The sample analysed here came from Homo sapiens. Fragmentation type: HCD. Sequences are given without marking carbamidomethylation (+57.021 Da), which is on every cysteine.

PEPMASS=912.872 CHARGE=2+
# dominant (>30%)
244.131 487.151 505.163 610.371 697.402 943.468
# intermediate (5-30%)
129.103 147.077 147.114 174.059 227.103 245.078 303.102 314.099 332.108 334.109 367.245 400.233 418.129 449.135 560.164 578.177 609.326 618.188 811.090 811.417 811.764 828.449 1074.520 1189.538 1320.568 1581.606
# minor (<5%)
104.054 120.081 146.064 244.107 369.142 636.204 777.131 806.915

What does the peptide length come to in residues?
Number of residues: 15.

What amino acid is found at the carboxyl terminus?
That is glutamine (Q).

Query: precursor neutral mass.
Using (m/z − 1.00728) × 2, the mass is 1823.729 Da.

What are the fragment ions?
- 147.077: y1
- 244.131: y2
- 400.233: y3
- 610.371: y5
- 697.402: y6
- 828.449: y7
- 943.468: y8
- 1074.520: y9
- 1189.538: y10
- 1320.568: y11
- 174.059: b1
- 303.102: b2
- 418.129: b3
- 505.163: b4
- 636.204: b5
- 1581.606: b13
- 227.103: y2-NH3
- 811.417: y7-NH3
- 487.151: b4-H2O
- 618.188: b5-H2O
- 146.064: a1
- 245.078: int. ED
- 314.099: int. EDS-H2O
- 332.108: int. EDS
- 334.109: int. DSM
- 367.245: int. PLR
- 449.135: int. DSMD
- 104.054: imm. M

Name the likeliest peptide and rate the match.
(ac)-MEDSMDMDMSPLRPQ
Chance of being right: 99%